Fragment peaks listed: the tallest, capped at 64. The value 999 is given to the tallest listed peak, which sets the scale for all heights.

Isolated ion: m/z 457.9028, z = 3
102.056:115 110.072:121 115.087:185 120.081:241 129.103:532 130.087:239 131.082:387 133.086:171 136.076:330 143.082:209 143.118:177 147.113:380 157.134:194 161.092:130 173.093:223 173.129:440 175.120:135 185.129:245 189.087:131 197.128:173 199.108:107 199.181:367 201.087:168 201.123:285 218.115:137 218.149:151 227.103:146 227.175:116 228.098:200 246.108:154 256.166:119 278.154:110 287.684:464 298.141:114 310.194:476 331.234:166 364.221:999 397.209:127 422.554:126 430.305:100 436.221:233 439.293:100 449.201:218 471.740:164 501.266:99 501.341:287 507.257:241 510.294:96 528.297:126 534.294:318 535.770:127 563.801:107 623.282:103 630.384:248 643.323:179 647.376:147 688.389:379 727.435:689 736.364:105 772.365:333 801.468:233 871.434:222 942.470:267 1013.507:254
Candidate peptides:
- (+57.02)-TSIAAVEDHIMK [uncertain]
Labelled peaks:
y(1)-18	129.103
a(1)	131.082
y(1)	147.113
y(6)	772.365
y(8)	942.470
y(9)	1013.507
y(9)^2	507.257
y(1)-17	130.087
y(7)^2	436.221
y(7)	871.434
b(2)-18	228.098
y(5)	643.323
y(8)^2	471.740
b(2)	246.108
a(2)	218.115
y(4)	528.297
imm H	110.072
internal IAA	256.166
imm E	102.056
y(2)	278.154
y(10)^2	563.801
b(5)	501.266

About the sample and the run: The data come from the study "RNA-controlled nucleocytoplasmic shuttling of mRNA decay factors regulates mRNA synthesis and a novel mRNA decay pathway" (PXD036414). The sample originates from Saccharomyces cerevisiae. Enzymatic digestion was performed using trypsin. Note that the data were acquired on Q Exactive with HCD fragmentation.